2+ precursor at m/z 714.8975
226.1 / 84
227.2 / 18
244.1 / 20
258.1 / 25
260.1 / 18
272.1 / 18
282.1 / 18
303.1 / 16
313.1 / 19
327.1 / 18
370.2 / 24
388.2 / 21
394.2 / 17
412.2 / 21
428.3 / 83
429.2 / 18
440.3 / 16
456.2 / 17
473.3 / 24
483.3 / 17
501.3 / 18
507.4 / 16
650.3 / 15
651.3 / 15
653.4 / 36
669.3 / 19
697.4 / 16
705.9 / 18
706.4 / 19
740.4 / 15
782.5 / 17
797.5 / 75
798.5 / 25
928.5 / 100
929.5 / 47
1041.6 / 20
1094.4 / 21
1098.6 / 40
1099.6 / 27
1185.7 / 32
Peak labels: 260.1 = y2+ +IK; 428.3 = y4+ +PA; 653.4 = y6+ +PK; 740.4 = y7+ +S; 797.5 = y8+ +G; 928.5 = y9+ +M; 1041.6 = y10+ +I; 1098.6 = y11+ +G; 1185.7 = y12+ +S; 244.1 = b3+ +ATA; 388.2 = b5+ +SG; 501.3 = b6+ +I; 226.1 = b3-H2O+; 313.1 = b4-H2O+; 370.2 = b5-H2O+; 483.3 = b6-H2O+; 303.1 = a4+; 473.3 = a6+; 705.9 = precursor-H2O++; 429.2 = y4+ isotope; 798.5 = y8+ isotope; 929.5 = y9+ isotope; 1099.6 = y11+ isotope
Assignment: ATASGIMGSPKPAIK
Confidence: 0.99
Modified residues: none
Elemental formula: C62H109N17O19S
Monoisotopic mass: 1427.7806 Da
Mass error: -0.1 ppm
Bond coverage: 9 of 14
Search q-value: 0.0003
Source protein: Protein MCM10 homolog (MCM10, Q7L590)
Protein positions: 540-554
Measured neutral mass: 1427.780 Da

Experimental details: The sample originates from Homo sapiens. The peptides result from digestion with trypsin. Instrument: LTQ Orbitrap, HCD. Expect fragment mass errors of up to 0.5 m/z.